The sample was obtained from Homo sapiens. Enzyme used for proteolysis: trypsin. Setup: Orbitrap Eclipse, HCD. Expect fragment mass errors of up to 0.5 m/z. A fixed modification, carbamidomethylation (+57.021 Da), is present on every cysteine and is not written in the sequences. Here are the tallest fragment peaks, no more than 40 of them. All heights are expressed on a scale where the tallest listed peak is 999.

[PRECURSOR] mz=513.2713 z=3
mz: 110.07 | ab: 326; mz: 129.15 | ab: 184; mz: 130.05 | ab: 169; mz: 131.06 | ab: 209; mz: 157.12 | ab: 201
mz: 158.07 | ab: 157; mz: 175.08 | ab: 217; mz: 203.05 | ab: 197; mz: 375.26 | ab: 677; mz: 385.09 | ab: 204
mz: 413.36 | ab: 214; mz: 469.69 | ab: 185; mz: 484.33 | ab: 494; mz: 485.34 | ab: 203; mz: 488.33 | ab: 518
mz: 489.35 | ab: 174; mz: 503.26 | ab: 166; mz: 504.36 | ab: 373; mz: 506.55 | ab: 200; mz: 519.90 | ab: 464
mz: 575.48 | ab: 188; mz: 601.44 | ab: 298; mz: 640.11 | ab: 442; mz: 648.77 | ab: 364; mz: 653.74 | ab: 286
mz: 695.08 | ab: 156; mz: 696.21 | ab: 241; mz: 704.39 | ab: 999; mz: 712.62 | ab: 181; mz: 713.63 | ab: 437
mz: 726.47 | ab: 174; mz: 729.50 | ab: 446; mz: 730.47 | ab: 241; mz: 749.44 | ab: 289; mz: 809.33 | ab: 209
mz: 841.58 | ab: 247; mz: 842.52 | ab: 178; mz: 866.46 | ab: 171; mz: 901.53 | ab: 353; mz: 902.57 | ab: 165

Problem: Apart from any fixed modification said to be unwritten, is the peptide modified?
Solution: None to report.

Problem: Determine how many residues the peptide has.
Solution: The peptide is 13 residues long.

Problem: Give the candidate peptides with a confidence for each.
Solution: LQEEHGDQLLSIR (99%)

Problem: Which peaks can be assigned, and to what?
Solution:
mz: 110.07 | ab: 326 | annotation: immonium H; mz: 129.15 | ab: 184 | annotation: ?; mz: 130.05 | ab: 169 | annotation: ?; mz: 131.06 | ab: 209 | annotation: ?; mz: 157.12 | ab: 201 | annotation: y1-H2O
mz: 158.07 | ab: 157 | annotation: ?; mz: 175.08 | ab: 217 | annotation: y1; mz: 203.05 | ab: 197 | annotation: ?; mz: 375.26 | ab: 677 | annotation: y3; mz: 385.09 | ab: 204 | annotation: ?
mz: 413.36 | ab: 214 | annotation: ?; mz: 469.69 | ab: 185 | annotation: b8^2 or y12-H2O^3; mz: 484.33 | ab: 494 | annotation: ?; mz: 485.34 | ab: 203 | annotation: ?; mz: 488.33 | ab: 518 | annotation: y4
mz: 489.35 | ab: 174 | annotation: y4 iso1; mz: 503.26 | ab: 166 | annotation: ?; mz: 504.36 | ab: 373 | annotation: ?; mz: 506.55 | ab: 200 | annotation: ?; mz: 519.90 | ab: 464 | annotation: y9^2
mz: 575.48 | ab: 188 | annotation: y10-H2O^2; mz: 601.44 | ab: 298 | annotation: y5; mz: 640.11 | ab: 442 | annotation: ?; mz: 648.77 | ab: 364 | annotation: y11^2; mz: 653.74 | ab: 286 | annotation: ?
mz: 695.08 | ab: 156 | annotation: ?; mz: 696.21 | ab: 241 | annotation: ?; mz: 704.39 | ab: 999 | annotation: ?; mz: 712.62 | ab: 181 | annotation: ?; mz: 713.63 | ab: 437 | annotation: ?
mz: 726.47 | ab: 174 | annotation: ?; mz: 729.50 | ab: 446 | annotation: y6; mz: 730.47 | ab: 241 | annotation: y6 iso1; mz: 749.44 | ab: 289 | annotation: ?; mz: 809.33 | ab: 209 | annotation: b7
mz: 841.58 | ab: 247 | annotation: ?; mz: 842.52 | ab: 178 | annotation: ?; mz: 866.46 | ab: 171 | annotation: ?; mz: 901.53 | ab: 353 | annotation: y8; mz: 902.57 | ab: 165 | annotation: y8 iso1

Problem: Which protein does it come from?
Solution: Microtubule-associated tumor suppressor candidate 2 (MTUS2, Q5JR59), residues 1115 to 1127.

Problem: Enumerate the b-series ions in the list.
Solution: b7.

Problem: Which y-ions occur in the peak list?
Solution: y1, y3, y4, y5, y6, y8, y9 and y11.

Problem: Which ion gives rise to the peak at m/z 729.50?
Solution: That's y6 at m/z 729.50, in other words the last 6 residues (QLLSIR), charge 1+.